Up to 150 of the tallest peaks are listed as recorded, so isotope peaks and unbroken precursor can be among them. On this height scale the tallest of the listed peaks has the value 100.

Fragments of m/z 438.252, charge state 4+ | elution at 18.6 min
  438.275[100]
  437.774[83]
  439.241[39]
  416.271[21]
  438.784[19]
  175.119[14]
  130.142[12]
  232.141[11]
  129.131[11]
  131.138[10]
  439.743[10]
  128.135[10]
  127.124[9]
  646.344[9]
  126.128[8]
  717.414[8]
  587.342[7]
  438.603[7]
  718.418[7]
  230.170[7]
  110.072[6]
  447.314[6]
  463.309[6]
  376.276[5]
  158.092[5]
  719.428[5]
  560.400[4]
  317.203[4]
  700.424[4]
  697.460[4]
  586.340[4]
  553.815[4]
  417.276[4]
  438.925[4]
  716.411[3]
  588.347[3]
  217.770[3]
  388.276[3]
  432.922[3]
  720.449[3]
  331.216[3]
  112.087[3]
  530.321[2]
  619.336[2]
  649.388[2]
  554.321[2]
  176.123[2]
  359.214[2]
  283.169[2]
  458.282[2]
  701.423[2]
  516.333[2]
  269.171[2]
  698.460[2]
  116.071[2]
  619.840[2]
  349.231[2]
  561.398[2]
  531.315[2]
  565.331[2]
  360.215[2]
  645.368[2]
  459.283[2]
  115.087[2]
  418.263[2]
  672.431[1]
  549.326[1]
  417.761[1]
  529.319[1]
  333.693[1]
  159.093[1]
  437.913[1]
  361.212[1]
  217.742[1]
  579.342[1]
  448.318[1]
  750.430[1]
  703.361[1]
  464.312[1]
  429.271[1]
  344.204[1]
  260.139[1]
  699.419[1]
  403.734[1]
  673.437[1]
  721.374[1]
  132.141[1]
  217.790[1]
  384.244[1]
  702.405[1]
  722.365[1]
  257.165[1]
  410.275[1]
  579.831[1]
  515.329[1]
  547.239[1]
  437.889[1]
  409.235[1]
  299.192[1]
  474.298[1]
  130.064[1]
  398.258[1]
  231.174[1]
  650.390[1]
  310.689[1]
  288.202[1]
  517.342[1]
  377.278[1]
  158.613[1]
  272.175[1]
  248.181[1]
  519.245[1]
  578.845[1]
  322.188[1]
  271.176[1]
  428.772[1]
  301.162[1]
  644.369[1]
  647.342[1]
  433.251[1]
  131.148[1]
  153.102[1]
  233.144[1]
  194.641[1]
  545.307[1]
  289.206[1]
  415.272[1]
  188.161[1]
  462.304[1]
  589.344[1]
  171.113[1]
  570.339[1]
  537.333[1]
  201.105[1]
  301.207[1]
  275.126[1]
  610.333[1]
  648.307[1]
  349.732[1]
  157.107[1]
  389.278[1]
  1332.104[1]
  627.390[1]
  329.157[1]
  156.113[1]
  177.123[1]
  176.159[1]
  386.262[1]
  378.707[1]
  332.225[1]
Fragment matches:
376.276	y1 +K(+229.16)
447.314	y2 +A
560.400	y3 +L
697.460	y4 +H
349.231	y4²⁺
417.761	y5²⁺ +H
553.815	y8²⁺ +GNT
619.336	y9²⁺ +M
317.203	b1 +(+229.16)-S
416.271	b2 +V
644.369	b4 +PM
545.307	y8-NH3²⁺
610.333	y9-H2O²⁺
398.258	b2-H2O
388.276	a2
322.188	internal HLA
110.072	immonium H
230.170	cleaved tag
126.128	tag reporter
127.124	tag reporter
128.135	tag reporter
129.131	tag reporter
130.142	tag reporter
131.138	tag reporter
131.148	tag reporter
132.141	tag reporter M+1
231.174	cleaved tag M+1
349.732	y4²⁺ M+1
377.278	y1 M+1
389.278	a2 M+1
417.276	b2 M+1
418.263	y5²⁺ M+1
448.318	y2 M+1
554.321	y8²⁺ M+1
619.840	y9²⁺ M+1
698.460	y4 M+1
Likeliest peptide: (+229.16)-SVPMGNTHHLAK(+229.16), 0.99
Elemental formula: C71[13C]8H130N20[15N]2O20S
Theoretical neutral mass: 1748.9762 Da
Intensity explained: 25%
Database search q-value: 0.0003
Observed mass: 1748.979 Da
Residues whose order the peaks leave open: G5-T7

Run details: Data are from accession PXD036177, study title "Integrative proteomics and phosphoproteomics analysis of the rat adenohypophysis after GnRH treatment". Sample origin: Rattus norvegicus. Enzyme: trypsin. Acquisition details: instrument Q Exactive HF, fragmentation HCD.